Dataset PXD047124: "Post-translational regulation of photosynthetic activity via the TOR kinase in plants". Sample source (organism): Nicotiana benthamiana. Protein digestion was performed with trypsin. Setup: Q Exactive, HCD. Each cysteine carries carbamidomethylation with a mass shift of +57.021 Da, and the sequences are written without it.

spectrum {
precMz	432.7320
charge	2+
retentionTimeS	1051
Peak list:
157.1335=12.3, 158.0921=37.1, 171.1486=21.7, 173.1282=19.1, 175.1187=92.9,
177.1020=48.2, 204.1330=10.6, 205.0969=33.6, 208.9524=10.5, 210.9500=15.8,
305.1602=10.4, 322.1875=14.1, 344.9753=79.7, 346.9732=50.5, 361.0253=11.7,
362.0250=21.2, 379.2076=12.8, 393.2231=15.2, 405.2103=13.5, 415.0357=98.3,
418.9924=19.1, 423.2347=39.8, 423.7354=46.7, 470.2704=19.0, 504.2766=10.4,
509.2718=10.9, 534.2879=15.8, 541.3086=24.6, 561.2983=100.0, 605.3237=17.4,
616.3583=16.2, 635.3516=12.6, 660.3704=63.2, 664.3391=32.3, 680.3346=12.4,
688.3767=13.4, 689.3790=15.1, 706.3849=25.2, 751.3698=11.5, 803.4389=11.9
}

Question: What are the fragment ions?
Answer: 158.0921 -> y1-NH3; 175.1187 -> y1; 177.1020 -> a2; 205.0969 -> b2; 405.2103 -> y3; 504.2766 -> y4; 561.2983 -> b6; 660.3704 -> y6

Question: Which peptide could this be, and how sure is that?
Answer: GFVGVTER (prob. 0.99)
Probably mixed in: RALEAFR [z=2] - 322.1875 -> y2; 393.2231 -> y3; 470.2704 -> b4; 541.3086 -> b5; 635.3516 -> y5; 688.3767 -> b6; 706.3849 -> y6